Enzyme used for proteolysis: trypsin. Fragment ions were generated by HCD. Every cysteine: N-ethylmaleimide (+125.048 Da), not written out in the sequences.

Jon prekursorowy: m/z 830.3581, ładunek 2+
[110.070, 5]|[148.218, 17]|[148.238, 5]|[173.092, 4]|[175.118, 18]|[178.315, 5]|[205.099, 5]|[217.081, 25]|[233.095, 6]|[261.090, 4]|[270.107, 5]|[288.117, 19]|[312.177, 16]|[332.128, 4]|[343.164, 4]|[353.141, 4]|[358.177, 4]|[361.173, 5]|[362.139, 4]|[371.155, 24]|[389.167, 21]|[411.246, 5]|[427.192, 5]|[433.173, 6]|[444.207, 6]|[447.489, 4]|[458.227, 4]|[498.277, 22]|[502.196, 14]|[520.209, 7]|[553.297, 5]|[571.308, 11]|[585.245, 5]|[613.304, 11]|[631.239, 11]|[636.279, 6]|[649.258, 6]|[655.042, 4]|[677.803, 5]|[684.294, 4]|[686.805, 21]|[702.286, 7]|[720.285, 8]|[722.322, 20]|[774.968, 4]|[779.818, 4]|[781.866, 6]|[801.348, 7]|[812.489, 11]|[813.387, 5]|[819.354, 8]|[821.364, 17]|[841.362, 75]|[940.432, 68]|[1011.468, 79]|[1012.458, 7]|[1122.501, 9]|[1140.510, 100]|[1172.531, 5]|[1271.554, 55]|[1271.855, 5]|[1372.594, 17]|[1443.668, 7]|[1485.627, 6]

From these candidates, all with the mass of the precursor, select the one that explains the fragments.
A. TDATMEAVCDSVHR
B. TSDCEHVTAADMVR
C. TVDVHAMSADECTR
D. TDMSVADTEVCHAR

A fits best. Matched b and y ions stand at 21 for A, 2 for B, 2 for C and 6 for D.

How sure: secure, 99%
Annotation: imm. H (110.07); AT internal (173.09); y1+ (175.12); TM-CO internal (205.10); b2+ (217.08); TM internal (233.10); ME internal (261.09); b3-H2O+ (270.11); b3+ (288.12); y2+ (312.18); MEA internal (332.13); a4+ (361.17); TME internal (362.14); b4-H2O+ (371.16); b4+ (389.17); y3+ (411.25); ATME internal (433.17); y4+ (498.28); b5-H2O+ (502.20); b5+ (520.21); y5+ (613.30); b6-H2O+ (631.24); y10++ (636.28); b6+ (649.26); y11-H2O++ (677.80); y11++ (686.81); b7-H2O+ (702.29); b7+ (720.29); y12++ (722.32); b8-H2O+ (801.35); b8+ (819.35); parent-H2O++ (821.36); y6+ (841.36); y7+ (940.43); y8+ (1011.47); y9-H2O+ (1122.50); y9+ (1140.51); y10+ (1271.55); y11+ (1372.59)